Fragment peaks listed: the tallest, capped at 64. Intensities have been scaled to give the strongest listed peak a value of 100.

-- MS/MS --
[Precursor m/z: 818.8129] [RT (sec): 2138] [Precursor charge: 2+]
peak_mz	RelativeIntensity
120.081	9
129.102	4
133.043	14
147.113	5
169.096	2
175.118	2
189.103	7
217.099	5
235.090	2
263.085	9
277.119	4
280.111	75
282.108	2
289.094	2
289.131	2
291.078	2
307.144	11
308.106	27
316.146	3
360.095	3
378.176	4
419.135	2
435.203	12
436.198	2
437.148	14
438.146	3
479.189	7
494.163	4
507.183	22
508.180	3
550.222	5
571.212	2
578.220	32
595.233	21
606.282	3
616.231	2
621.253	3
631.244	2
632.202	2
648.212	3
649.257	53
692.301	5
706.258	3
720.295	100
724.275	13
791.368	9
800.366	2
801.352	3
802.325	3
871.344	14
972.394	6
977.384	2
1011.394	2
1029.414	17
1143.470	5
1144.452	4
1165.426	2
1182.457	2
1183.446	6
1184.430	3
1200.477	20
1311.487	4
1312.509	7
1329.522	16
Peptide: C[Carbamidomethyl]FEGNGTFEC[Carbamidomethyl]GAC[Carbamidomethyl]K, probability 0.99
Modifications: carbamidomethylation on C1, carbamidomethylation on C10 and carbamidomethylation on C13 | Molecular formula: C66H97N19O24S3 | Theoretical neutral mass: 1635.6116 Da | Share of listed intensity explained: 48% | Backbone bonds with an ion: 11 of 13 | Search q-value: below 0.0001 | Organism: Dicentrarchus labrax | Precursor neutral mass: 1635.611 Da
Peak labels: [(147.113, "y1"), (307.144, "y2"), (378.176, "y3"), (435.203, "y4"), (595.233, "y5"), (724.275, "y6"), (871.344, "y7"), (972.394, "y8"), (1029.414, "y9"), (1200.477, "y11"), (1329.522, "y12"), (308.106, "b2"), (437.148, "b3"), (129.102, "y1-H2O"), (289.131, "y2-H2O"), (1011.394, "y9-H2O"), (1182.457, "y11-H2O"), (1183.446, "y11-NH3"), (419.135, "b3-H2O"), (648.212, "b6-NH3"), (133.043, "a1"), (280.111, "a2"), (277.119, "internal FE"), (289.094, "internal C[Carbamidomethyl]GA"), (120.081, "imm F")]

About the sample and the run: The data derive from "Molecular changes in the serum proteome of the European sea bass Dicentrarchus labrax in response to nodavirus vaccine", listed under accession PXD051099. The sample under study is from Dicentrarchus labrax. Sample details: material: blood serum. The sample was digested using trypsin. Mass spectrometer: Orbitrap Exploris 480.